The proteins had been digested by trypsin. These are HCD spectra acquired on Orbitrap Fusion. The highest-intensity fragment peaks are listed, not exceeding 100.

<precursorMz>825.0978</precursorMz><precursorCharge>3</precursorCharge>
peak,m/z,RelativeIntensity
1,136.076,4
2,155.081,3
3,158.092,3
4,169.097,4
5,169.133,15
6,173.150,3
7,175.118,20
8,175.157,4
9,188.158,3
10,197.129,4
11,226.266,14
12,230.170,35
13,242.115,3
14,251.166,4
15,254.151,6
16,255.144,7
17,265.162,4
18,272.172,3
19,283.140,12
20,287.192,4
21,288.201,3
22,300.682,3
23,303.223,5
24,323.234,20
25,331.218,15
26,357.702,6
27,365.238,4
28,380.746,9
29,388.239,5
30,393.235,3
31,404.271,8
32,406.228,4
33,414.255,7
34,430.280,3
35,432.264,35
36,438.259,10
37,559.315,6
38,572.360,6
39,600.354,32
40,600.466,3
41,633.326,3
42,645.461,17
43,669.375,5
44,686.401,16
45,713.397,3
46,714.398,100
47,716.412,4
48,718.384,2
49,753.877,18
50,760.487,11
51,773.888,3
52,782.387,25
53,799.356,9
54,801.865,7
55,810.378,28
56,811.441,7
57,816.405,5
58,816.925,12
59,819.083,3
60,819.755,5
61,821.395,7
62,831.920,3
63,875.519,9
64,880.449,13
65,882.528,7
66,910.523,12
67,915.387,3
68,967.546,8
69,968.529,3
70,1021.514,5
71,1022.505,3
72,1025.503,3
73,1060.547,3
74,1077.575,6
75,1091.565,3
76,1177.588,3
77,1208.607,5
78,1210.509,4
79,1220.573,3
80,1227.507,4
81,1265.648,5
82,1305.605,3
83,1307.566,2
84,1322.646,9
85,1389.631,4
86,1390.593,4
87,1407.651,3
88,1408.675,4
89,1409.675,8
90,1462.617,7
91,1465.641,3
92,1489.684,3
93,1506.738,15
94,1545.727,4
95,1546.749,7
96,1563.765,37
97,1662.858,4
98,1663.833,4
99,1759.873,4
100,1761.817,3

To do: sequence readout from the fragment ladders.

The precursor is at m/z 825.0978, its charge is 3+, and its neutral mass is 2472.272 Da.

Reading from the C-terminal end, the y series starts at water plus a proton (19.018):
y1 175.118: +156.100 = R
y2 288.201: +113.083 = L/I
y3 645.461: +357.260 = K(+229.16)
y4 760.487: +115.026 = D
y5 875.519: +115.032 = D
y7 1077.575: +202.056 = possibly D + S
y8 1208.607: +131.032 = M
y? 1322.646: +114.039 = tentatively N, or G + G
y? 1409.675: +87.029 = S
y? 1506.738: +97.063 = P
y? 1563.765: +57.027 = G
y? 1759.873: +196.108 = possibly P + V
Final y -> MH+: 713.41 = a gap of unknown composition

b series | from N-terminus | start H+ (1.007):
b1 331.218: +330.211 = T with the terminal +229.16
b2 432.264: +101.046 = T
b4 600.354: +168.090 = possibly A + P
b5 714.398: +114.044 = N
b6 811.441: +97.043 = P
b7 910.523: +99.082 = V
b8 967.546: +57.023 = G

Together the steps give (tmt)-TT[gap 168.090]NPVGPS[gap 114.039]M[gap 202.056]DDK(tmt)LR, with each open stretch written as its mass. Read L as L or I.

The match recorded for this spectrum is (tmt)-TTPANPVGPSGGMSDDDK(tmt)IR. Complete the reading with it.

168.090 Da is PA, whose residues add up to 168.090.
114.039 Da is GG, whose residues add up to 114.043.
202.056 Da is SD, whose residues add up to 202.059.
Peptide mass: 2472.268 Da (calculated).

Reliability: very high
Assignments: 155.081 = int(GP), 158.092 = y1-NH3, 169.097 = int(PA), 169.133 = int(PV-CO), 175.118 = y1, 197.129 = int(PV), 230.170 = tag ion, 242.115 = int(GPS), 254.151 = int(PVG), 283.140 = int(PAN), 288.201 = y2, 303.223 = a1, 323.234 = y3^2+, 331.218 = b1, 380.746 = y4^2+, 404.271 = a2, 414.255 = b2-H2O, 432.264 = b2, 438.259 = y5^2+, 572.360 = a4, 600.354 = b4, 633.326 = y9^2+, 645.461 = y3, 686.401 = a5, 714.398 = b5, 753.877 = y12^2+, 760.487 = y4, 782.387 = y13^2+, 811.441 = b6, 819.083 = parent-H2O^3+, 831.920 = y14^2+, 875.519 = y5, 880.449 = y15^2+, 882.528 = a7, 910.523 = b7, 967.546 = b8, 1021.514 = y18^2+, 1060.547 = y7-NH3, 1077.575 = y7, 1208.607 = y8, 1265.648 = b12, 1305.605 = y10-NH3, 1322.646 = y10, 1409.675 = y11, 1506.738 = y12, 1545.727 = y13-H2O, 1546.749 = y13-NH3, 1563.765 = y13, 1662.858 = y14, 1759.873 = y15